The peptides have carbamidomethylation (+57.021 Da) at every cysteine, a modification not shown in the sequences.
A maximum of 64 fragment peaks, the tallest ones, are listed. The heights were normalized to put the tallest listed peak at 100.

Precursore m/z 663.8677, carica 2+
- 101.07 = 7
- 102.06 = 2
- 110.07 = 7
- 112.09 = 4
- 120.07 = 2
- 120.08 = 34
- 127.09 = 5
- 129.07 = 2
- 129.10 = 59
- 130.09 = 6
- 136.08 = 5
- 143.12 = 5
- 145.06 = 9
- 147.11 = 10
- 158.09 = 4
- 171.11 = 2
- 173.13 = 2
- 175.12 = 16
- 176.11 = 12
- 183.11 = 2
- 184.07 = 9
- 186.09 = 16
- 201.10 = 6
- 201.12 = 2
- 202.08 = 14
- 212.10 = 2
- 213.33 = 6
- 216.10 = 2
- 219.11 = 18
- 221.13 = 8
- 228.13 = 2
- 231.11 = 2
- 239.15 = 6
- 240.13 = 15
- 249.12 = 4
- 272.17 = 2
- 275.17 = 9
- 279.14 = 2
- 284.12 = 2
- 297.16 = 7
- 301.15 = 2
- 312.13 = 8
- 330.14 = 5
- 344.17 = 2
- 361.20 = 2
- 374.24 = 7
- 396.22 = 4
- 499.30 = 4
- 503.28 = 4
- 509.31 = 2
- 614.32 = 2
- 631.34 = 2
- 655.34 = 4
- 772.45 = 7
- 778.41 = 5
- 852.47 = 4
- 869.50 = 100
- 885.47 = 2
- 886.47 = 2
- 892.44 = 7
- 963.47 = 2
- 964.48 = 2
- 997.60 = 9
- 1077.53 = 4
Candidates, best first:
#1 GSGQKPGLQIWR | confident
Modified residues: none
Precursor error: +0.3 ppm
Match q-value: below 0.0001
Neutral mass: 1325.721 Da
Residues whose order the peaks leave open: G1-S2, G7-I10
Ion assignments: 101.07 = immonium Q, 112.09 = immonium R-NH3, 145.06 = b2, 158.09 = y1-NH3, 175.12 = y1, 184.07 = b3-H2O, 202.08 = b3, 312.13 = b4-H2O, 330.14 = b4, 344.17 = y2-NH3, 361.20 = y2, 396.22 = PGLQ internal, 499.30 = y8^2+, 509.31 = PGLQI internal, 655.34 = precursor-NH3^2+, 772.45 = y6, 852.47 = y7-NH3, 869.50 = y7, 997.60 = y8
Looks chimeric with: FTNANFQEVGAK, charge 2, m/z 663.33; its peaks: 147.11 = y1, 249.12 = b2, 275.17 = y3, 374.24 = y4, 503.28 = y5, 631.34 = y6, 778.41 = y7, 1077.53 = y10

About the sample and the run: Biological source: Dreissena polymorpha. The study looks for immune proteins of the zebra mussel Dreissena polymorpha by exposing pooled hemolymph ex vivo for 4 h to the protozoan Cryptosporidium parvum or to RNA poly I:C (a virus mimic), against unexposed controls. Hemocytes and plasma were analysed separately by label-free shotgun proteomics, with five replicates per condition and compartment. Enzyme used for proteolysis: trypsin. Acquisition instrument: Q Exactive HF.